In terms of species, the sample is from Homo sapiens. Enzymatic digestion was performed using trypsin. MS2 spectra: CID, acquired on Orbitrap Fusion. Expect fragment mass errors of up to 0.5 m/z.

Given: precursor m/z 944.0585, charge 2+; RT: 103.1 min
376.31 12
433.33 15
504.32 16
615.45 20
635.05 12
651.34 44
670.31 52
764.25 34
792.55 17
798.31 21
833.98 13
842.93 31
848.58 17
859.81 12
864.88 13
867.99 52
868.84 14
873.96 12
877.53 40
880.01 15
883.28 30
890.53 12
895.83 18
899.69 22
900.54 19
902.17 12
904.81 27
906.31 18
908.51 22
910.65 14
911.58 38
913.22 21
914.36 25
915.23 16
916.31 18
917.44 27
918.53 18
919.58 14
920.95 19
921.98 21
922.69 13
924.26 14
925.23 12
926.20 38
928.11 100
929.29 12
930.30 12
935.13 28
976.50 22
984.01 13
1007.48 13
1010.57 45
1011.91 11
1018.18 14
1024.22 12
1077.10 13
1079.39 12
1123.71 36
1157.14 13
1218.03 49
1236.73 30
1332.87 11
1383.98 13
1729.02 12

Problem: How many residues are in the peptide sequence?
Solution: 13 residues.

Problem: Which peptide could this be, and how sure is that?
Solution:
1) [TMT6plex]-SHTDQLVLIFAGK[TMT6plex]	confident

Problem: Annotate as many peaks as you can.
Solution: 376.31 is y(1) | 433.33 is y(2) | 504.32 is y(3) | 651.34 is y(4) | 670.31 is b(4) | 764.25 is y(5) | 798.31 is b(5) | 877.53 is y(6) | 911.58 is b(6) | 935.13 is parent-H2O++ | 976.50 is y(7) | 1010.57 is b(7) | 1123.71 is b(8) | 1218.03 is y(9) | 1236.73 is b(9) | 1332.87 is y(10)

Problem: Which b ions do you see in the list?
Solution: b4, b5, b6, b7, b8 and b9.

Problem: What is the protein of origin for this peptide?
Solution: Ubiquilin-1 (UBQLN1, Q9UMX0), residues 71 to 83.

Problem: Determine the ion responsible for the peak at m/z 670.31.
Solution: m/z 670.31, ion b(4), the first 4 residues (SHTD), charge 1+.